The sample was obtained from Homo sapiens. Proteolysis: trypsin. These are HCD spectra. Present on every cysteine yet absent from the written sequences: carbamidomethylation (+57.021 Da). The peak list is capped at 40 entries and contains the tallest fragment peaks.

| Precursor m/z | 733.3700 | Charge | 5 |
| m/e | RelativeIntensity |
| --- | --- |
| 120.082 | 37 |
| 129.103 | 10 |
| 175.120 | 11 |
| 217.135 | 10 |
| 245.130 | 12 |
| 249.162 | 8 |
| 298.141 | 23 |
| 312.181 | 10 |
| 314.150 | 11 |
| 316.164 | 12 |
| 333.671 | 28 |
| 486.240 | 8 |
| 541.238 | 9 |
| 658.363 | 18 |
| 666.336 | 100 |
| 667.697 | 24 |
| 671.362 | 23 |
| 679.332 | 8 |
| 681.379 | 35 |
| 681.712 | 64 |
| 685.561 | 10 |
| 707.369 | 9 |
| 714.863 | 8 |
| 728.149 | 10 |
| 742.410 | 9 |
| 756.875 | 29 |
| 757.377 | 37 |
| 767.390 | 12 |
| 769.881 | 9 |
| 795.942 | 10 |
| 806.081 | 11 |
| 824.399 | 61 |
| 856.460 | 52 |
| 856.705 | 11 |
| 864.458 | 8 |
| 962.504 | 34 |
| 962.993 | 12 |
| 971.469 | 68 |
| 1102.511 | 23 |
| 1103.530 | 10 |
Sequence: GGSPFAIVITQQHQIHRSCTVNIM[Oxidation]FGTPQEHR, low
Matched peaks:
120.082: immonium F
175.120: y1
312.181: y2
333.671: y5^2
486.240: y8^2
666.336: y5
767.390: y6
824.399: y7
971.469: y8